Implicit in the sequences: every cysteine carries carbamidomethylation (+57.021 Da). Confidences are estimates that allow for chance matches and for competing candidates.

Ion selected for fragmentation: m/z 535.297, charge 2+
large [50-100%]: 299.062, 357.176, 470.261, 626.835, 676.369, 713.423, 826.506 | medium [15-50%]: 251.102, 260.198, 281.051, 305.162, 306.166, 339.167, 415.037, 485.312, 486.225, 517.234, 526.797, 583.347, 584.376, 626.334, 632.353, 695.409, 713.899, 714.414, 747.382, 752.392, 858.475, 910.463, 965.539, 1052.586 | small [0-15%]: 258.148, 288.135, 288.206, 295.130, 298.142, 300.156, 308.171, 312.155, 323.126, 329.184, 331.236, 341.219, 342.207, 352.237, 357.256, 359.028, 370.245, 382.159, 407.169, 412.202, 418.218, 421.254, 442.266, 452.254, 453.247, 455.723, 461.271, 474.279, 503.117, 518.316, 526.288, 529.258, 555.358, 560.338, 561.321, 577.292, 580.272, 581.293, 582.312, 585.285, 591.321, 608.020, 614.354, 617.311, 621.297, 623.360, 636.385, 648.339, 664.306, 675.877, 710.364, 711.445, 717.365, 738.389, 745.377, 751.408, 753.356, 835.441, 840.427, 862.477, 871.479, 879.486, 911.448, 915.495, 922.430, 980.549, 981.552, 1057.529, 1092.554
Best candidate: NEIEVQLKP (prob. 98%)
Mods: none
Chemical formula: C47H80N12O16
Share of listed intensity explained: 28%
Backbone bonds with an ion: 5 of 8
Peptide ends: one end was not made by the enzyme
Annotation:
357.176  b3
826.506  y7
713.423  y6
470.261  int IEVQ
339.167  b3-H2O
584.376  y5
695.409  y6-H2O
486.225  b4
485.312  y4
370.245  int QLK
585.285  b5
341.219  int VQL
526.288  precursor-H2O 2+
329.184  a3
357.256  y3

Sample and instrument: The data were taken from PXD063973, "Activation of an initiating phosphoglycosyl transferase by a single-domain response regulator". The sample comes from Myxococcus xanthus DK 1622. Conditions of this sample: strain: DK1622 background; material: cells. Digestion: trypsin. Spectra were recorded on Orbitrap Exploris 480 using HCD fragmentation.